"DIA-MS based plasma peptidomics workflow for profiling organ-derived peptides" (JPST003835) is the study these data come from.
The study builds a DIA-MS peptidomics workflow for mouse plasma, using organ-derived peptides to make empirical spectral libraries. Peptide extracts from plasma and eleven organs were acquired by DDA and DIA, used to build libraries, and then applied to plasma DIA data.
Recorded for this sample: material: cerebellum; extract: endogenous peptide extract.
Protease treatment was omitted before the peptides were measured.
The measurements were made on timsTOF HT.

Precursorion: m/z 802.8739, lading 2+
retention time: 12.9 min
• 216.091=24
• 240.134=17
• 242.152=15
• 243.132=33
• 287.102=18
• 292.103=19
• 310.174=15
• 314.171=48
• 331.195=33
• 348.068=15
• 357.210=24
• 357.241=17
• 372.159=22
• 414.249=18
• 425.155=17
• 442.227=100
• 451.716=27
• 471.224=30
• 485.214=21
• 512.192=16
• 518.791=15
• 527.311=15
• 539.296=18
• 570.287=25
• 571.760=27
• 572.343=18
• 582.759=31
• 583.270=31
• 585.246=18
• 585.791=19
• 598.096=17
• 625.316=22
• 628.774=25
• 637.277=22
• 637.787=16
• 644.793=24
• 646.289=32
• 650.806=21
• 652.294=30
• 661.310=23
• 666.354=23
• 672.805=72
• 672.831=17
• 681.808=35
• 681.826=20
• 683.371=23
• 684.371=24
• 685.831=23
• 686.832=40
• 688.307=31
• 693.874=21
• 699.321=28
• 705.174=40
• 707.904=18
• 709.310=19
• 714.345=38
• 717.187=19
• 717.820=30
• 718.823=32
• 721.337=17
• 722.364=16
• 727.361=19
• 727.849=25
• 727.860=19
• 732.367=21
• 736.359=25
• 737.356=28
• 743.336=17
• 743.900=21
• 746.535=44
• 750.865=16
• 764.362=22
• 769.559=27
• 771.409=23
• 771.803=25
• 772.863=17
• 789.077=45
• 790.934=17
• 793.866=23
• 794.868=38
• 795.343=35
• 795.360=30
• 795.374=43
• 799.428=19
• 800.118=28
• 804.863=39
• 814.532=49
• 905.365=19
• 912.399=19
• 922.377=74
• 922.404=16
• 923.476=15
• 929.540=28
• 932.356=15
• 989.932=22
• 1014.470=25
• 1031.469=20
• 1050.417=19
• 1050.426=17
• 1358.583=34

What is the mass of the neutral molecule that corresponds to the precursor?
Taking the proton mass 1.00728 off the m/z and then multiplying by 2 gives 1603.733 Da.

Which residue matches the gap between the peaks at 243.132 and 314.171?
A difference of 71.039 is observed; it matches alanine (A), residue mass 71.037.

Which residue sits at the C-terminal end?
Aspartate, D.

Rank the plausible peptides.
LEAQLQSDEREATD - very high

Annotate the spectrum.
ion	m/z
b2	243.132
b3	314.171
b4	442.227
b10^2	585.791
y11-H2O^2	637.277
y11-NH3^2	637.787
y11^2	646.289
b6-NH3	666.354
y12-H2O^2	672.805
y12^2	681.808
b6	683.371
b12^2	685.831
b13-NH3^2	727.849
b13^2	736.359
parent-H2O^2	793.866
y8	922.377
b9	1014.470
y9	1050.426